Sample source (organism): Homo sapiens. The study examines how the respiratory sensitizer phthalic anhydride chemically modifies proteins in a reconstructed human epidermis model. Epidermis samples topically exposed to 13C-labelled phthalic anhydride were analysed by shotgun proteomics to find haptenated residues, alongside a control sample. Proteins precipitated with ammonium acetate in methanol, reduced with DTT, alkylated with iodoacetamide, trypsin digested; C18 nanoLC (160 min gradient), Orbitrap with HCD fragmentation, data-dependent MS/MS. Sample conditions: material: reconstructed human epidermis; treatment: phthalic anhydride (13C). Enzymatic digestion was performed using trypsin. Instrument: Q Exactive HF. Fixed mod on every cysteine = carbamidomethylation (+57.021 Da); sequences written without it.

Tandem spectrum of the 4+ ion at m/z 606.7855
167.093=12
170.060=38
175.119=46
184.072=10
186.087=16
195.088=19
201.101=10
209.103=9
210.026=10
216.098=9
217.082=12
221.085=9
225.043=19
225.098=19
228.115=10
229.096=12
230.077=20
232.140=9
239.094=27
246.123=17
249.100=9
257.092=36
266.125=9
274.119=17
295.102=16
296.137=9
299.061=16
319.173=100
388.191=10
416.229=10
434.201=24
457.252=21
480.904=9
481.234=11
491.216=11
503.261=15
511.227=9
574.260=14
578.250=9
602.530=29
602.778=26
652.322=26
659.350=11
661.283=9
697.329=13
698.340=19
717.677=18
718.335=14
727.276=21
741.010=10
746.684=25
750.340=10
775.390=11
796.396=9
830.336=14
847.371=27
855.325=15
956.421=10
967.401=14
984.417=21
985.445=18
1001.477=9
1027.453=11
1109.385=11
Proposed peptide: WSGSASRN[+0.9840]HHGSAQEQLRDGSR (0.75); or none of these (0.25)
Peak labels: y1 (175.119); int GSA (216.098); a2 (246.123); b2 (274.119); y3 (319.173); y7²⁺ (416.229); y4 (434.201); y13³⁺ (480.904); p-NH3⁴⁺ (602.530); p-NH3⁴⁺ iso1 (602.778); y12²⁺ (652.322); y20³⁺ (717.677); y21³⁺ (746.684); b8 (847.371); b9-NH3 (967.401)